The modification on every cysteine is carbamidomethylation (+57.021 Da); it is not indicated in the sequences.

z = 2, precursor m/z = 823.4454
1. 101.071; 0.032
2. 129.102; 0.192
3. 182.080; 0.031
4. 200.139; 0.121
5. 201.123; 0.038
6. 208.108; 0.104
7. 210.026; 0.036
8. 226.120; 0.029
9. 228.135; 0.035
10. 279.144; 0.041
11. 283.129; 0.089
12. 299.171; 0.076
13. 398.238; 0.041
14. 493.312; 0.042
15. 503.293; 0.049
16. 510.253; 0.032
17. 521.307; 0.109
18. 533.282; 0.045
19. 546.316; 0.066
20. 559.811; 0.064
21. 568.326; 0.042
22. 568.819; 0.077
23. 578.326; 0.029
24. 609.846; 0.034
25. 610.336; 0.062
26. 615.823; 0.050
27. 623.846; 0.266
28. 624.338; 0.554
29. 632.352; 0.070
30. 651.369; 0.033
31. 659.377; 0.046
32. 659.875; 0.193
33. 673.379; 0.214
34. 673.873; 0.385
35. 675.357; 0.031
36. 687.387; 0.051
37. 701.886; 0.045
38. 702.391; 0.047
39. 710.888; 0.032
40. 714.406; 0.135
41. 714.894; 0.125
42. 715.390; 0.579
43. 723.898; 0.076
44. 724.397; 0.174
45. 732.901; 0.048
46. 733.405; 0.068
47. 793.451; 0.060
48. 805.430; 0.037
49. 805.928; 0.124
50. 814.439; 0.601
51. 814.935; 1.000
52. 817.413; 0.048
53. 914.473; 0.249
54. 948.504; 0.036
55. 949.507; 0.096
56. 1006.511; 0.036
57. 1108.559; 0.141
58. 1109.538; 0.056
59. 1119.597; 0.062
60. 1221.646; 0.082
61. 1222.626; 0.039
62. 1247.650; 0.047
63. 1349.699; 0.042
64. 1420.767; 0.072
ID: QPAKIGHPHGLQVTY
Match confidence: secure
PTMs: none; Calculated mass: 1644.8736 Da; Precursor error: +1.6 ppm; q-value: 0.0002; Protein match: Arf-GAP with dual PH domain-containing protein 1 (ADAP1, O75689); Protein positions: 185-199; Organism: Homo sapiens; Order not fixed by the main ion series: Q1-P2, G6-H7, H9-L11, Q12-V13
Explained peaks: p-NH3++ = 814.935 | p-H2O++ = 814.439 | b7-NH3+ = 715.390 | b12-NH3++ = 624.338 | b13-NH3++ = 673.873 | b12-H2O++ = 623.846 | y8+ = 914.473 | b13-H2O++ = 673.379 | b14-NH3++ = 724.397 | y10+ = 1108.559 | b7-H2O+ = 714.406 | internal AK = 200.139 | b5-NH3+ = 521.307 | b2-H2O+ = 208.108 | b9-NH3+ = 949.507 | y2+ = 283.129 | y11+ = 1221.646 | b11++ = 568.819 | internal GLQ = 299.171 | b14-H2O++ = 723.898 | y13+ = 1420.767 | internal PHGLQV = 632.352 | b14++ M+1 = 733.405 | b11-H2O++ = 559.811 | b11-NH3+ = 1119.597 | y7+ = 817.413 | b14++ = 732.901 | y13-H2O++ M+1 = 702.391 | b12-NH3+ = 1247.650 | internal PHGLQ = 533.282 | y13-H2O++ = 701.886 | b3-H2O+ = 279.144 | internal GLQV = 398.238 | internal VT = 201.123 | b9-H2O+ = 948.504 | b10-NH3+ = 1006.511 | internal QV = 228.135 | a1+ = 101.071 | y4+ = 510.253 | y13++ = 710.888 | y12++ = 675.357 | y1+ = 182.080 | b2+ = 226.120 | b6-NH3+ = 578.326

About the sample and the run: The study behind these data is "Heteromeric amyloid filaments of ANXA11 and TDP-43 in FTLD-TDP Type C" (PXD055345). Sample organism: Homo sapiens. Sarkosyl-insoluble filaments were extracted from cortex of individuals with FTLD-TDP Type C and analysed by chymotryptic peptide mass spectrometry. The aim was to identify the proteins that make up the filaments, including ANXA11 together with TDP-43. Runs are STAGE-tip peptide fractions from two individuals. Recorded for this sample: material: prefrontal cortex, sarkosyl-insoluble filament extract; clinical group: FTLD-TDP type C; extract: sarkosyl-insoluble, chymotrypsin digest; fraction: 4. The protease used was chymotrypsin. Which instrument and fragmentation? Q Exactive Plus and HCD.